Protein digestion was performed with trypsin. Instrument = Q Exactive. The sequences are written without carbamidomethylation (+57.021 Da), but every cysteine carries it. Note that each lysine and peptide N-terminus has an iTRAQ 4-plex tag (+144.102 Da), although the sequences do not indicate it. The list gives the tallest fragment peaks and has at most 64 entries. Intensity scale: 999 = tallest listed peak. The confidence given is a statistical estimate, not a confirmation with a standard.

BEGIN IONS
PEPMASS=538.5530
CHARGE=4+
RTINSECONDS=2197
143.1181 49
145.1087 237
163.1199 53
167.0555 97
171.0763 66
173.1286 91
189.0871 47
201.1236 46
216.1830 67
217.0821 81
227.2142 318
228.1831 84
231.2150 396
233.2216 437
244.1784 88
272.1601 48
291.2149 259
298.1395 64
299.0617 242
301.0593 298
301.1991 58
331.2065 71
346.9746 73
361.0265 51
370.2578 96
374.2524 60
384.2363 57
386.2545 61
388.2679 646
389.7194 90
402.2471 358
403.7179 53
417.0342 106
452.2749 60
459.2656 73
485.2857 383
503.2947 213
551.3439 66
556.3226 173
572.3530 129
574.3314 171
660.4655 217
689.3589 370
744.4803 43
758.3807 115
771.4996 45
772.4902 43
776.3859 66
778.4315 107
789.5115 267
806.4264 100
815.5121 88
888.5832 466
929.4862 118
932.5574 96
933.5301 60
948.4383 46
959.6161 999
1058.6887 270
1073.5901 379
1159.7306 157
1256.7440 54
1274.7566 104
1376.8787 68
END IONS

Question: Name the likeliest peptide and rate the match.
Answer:
1) VSATADSTDTVAVEKPK | confident, 99%

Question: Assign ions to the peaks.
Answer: {"y6": 959.62, "y2": 388.27, "y5": 888.58, "b4-H2O": 485.29, "b6": 689.36, "b3": 402.25, "y7": 1058.69, "y4": 789.51, "y1": 291.21, "cleaved tag": 145.11, "y3": 660.47, "b4": 503.29, "b5-H2O": 556.32, "b5": 574.33, "y8": 1159.73, "int(AVEK)": 572.35, "b7-H2O": 758.38, "y9": 1274.76, "y2-H2O": 370.26, "int(TV-CO)": 173.13, "b1": 244.18, "int(TD)": 217.08, "b2": 331.21, "a1": 216.18, "int(ST-H2O)": 171.08, "b7": 776.39, "y4-H2O²⁺": 386.25, "a3": 374.25, "b3-H2O": 384.24, "y9-H2O": 1256.74, "int(TVA)": 272.16, "int(ST)": 189.09, "int(TV)": 201.12, "y4-H2O": 771.50}

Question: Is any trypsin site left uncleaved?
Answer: None present.